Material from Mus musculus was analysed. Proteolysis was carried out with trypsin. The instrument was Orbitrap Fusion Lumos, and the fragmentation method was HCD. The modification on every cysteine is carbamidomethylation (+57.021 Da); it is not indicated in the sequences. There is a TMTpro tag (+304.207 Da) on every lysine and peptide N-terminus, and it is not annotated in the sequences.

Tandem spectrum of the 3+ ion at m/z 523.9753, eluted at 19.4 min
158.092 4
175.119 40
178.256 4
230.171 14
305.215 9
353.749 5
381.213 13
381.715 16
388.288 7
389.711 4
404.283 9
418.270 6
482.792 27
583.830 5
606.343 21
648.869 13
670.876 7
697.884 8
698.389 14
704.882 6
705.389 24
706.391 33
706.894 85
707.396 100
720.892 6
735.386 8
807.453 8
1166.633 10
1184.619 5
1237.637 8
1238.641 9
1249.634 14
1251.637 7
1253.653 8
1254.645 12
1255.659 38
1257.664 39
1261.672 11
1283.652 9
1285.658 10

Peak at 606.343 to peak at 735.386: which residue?
The residue mass of glutamate (E) is 129.043, which matches the gap of 129.043.

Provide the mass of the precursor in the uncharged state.
That works out to 1568.904 Da: (m/z − 1.00728) × 3.

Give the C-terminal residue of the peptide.
Arginine, i.e. R.

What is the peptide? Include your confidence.
VSDEEKVR 99%

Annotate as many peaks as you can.
175.119: y1, 482.792: y5^2, 606.343: b3, 648.869: b6^2, 1166.633: y7, 305.215: whole tag, 404.283: b1, 735.386: b4, 418.270: y4^2, 353.749: y3^2, 158.092: y1-NH3

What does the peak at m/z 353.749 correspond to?
The peak at m/z 353.749 is assigned to y3^2, which represents the last 3 residues (KVR), charge 2+.

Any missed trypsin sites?
1 skipped, after K6.

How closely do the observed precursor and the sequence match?
The calculated m/z equals 523.9746; accordingly, the error equals +1.4 ppm.

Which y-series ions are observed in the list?
y1, y3, y4, y5 and y7.